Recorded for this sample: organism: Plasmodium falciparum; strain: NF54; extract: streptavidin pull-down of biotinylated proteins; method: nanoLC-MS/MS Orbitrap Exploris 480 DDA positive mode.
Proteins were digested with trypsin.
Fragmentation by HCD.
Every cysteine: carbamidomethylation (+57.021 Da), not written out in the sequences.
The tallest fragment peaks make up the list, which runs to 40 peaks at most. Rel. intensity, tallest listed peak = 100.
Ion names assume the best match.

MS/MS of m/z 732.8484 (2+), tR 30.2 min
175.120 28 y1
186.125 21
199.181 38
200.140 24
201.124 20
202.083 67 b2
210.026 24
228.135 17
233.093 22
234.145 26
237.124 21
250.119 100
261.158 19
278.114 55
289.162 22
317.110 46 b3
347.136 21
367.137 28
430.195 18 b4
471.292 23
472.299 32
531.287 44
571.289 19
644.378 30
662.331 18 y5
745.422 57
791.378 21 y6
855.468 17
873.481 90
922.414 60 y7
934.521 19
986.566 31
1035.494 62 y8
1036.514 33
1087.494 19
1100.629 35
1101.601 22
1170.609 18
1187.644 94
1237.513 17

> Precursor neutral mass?
1463.682 Da = 2 × (m/z − 1.00728).

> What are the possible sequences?
NSDIIMENEMLR
How sure: confident, 99%